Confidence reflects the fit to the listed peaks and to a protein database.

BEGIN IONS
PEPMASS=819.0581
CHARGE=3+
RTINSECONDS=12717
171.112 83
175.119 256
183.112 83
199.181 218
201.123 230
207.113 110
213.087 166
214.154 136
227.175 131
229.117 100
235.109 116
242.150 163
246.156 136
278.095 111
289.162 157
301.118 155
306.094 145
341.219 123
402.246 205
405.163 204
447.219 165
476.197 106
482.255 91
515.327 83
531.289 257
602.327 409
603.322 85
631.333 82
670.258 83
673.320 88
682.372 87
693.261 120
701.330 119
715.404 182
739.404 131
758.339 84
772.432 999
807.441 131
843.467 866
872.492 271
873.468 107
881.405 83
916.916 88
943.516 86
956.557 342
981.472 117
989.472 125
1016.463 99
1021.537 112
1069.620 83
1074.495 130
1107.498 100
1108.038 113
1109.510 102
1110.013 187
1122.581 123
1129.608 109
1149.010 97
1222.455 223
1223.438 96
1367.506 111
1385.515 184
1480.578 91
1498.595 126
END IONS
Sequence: (+57.02)-LNQAVESDFSNATDVADYLVAR
P(correct): 0.30
Other candidates: -
Fragment matches: y1 (175.12) | y2 (246.16) | y7 (807.44) | y10 (1122.58) | y9 (1021.54) | b1 (171.11)

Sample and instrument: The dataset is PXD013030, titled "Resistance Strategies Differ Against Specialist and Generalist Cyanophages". Sample conditions: organism: Synechococcus; treatment: cyanophage infection. The protease here was trypsin. Mass spectrometer: Q Exactive. Fragmentation method: HCD.